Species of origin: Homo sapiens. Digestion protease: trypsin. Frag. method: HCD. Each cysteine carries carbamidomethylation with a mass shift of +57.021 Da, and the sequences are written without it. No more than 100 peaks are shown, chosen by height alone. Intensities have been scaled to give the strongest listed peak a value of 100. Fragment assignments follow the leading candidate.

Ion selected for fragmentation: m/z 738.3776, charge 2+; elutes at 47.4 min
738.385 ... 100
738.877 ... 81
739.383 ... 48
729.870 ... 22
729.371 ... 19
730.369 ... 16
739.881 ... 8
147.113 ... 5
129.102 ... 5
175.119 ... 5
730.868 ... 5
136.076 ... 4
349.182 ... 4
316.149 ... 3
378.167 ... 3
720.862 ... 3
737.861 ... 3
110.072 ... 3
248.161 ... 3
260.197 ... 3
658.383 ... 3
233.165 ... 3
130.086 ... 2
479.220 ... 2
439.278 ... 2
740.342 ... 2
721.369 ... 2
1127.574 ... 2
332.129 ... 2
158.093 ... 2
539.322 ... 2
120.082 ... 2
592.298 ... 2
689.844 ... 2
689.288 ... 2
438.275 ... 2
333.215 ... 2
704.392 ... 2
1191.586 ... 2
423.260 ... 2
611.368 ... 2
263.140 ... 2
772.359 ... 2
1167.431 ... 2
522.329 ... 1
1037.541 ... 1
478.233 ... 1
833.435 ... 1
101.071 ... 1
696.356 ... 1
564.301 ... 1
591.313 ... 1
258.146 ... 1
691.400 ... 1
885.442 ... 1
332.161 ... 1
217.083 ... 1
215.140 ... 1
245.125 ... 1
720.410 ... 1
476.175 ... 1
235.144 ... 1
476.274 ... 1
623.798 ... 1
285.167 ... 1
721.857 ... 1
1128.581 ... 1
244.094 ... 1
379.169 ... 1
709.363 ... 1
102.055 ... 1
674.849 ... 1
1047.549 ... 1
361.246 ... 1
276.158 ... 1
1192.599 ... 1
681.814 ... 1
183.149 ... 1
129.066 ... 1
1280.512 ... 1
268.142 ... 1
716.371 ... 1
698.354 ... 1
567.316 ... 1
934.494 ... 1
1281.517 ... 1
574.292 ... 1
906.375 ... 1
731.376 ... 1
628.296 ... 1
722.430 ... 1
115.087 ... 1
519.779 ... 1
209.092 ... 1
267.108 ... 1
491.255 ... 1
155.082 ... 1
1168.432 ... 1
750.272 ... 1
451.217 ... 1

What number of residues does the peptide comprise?
Its length is 12 residues.

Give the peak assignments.
parent-NH3(2+)	729.870
parent-H2O(2+)	729.371
parent-NH3(2+) isotope	730.369
y1	175.119
parent-NH3(2+) 2nd isotope	730.868
y3	349.182
b6-NH3(2+)	378.167
b9	1127.574
y1-NH3	158.093
y6	704.392
y10	1191.586
b6	772.359
y4	478.233
y7	833.435
a1	101.071
y5	591.313
b7	885.442
y3-NH3	332.161
int. ES	217.083
y2-NH3	245.125
b2	285.167
b9 isotope	1128.581
Imm-E	102.055
y10 isotope	1192.599
b2-NH3	268.142
y8	934.494
y5-NH3	574.292
parent-NH3(2+) 3rd isotope	731.376
b8-NH3(2+)	491.255

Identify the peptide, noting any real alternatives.
  QREQTEILESSR	near certain, 99%

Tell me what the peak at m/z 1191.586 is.
At m/z 1191.586 the ion is y10, which denotes the last 10 residues (EQTEILESSR), charge 1+.

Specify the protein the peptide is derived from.
Zinc finger CCCH domain-containing protein 13 (ZC3H13, Q5T200), residues 920 to 931.